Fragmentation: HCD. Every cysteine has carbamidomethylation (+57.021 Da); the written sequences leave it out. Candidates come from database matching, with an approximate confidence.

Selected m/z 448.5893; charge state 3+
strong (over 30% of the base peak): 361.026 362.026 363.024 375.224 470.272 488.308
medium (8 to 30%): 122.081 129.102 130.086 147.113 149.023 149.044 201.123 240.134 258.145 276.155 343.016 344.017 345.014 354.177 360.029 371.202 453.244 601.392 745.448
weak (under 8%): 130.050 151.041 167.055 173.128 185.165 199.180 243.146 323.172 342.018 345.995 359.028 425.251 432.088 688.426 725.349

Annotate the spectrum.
{"129.102": "y1-H2O", "130.086": "y1-NH3", "147.113": "y1", "243.146": "b2", "258.145": "y2-H2O", "276.155": "y2", "354.177": "b4-NH3", "371.202": "b4", "375.224": "y3", "453.244": "b5-NH3", "470.272": "b5", "488.308": "y4", "601.392": "y5", "688.426": "y6", "745.448": "y7"}

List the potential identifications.
KNAGVEGSLIVEK (99%)

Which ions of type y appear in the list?
y1, y2, y3, y4, y5, y6 and y7.

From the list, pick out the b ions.
b2, b4 and b5.